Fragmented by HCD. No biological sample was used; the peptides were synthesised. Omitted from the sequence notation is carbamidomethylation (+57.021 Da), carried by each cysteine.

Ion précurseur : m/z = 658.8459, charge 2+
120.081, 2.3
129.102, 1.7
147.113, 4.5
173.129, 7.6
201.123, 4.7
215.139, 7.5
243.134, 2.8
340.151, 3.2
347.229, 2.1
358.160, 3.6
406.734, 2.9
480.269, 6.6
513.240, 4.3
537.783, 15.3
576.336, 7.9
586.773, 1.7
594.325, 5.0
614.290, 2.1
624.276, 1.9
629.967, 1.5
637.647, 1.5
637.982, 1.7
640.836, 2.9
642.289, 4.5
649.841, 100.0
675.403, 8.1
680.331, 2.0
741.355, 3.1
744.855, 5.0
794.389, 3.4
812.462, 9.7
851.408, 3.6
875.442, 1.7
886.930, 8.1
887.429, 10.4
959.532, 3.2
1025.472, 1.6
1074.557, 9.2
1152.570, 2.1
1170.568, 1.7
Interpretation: EIDFHVTQSLK [0.99]
Molecular formula: C59H93N15O19
Precursor error: +0.0 ppm
Explained intensity: 81%
Cleavages seen: 8 of 10
Observed mass: 1315.677 Da
Order taken from the database: T7-Q8, S9-L10
Labelled peaks: 120.081 [immonium F], 129.102 [y1-H2O], 147.113 [y1], 173.129 [int(VT-CO)], 201.123 [int(VT)], 215.139 [a2], 243.134 [b2], 340.151 [b3-H2O], 347.229 [y3], 358.160 [b3], 406.734 [y7^2], 480.269 [y8^2], 537.783 [y9^2], 576.336 [y5], 594.325 [y10^2], 614.290 [a5], 624.276 [b5-H2O], 642.289 [b5], 649.841 [prec-H2O^2], 675.403 [y6], 741.355 [b6], 812.462 [y7], 959.532 [y8], 1074.557 [y9], 1152.570 [b10-H2O]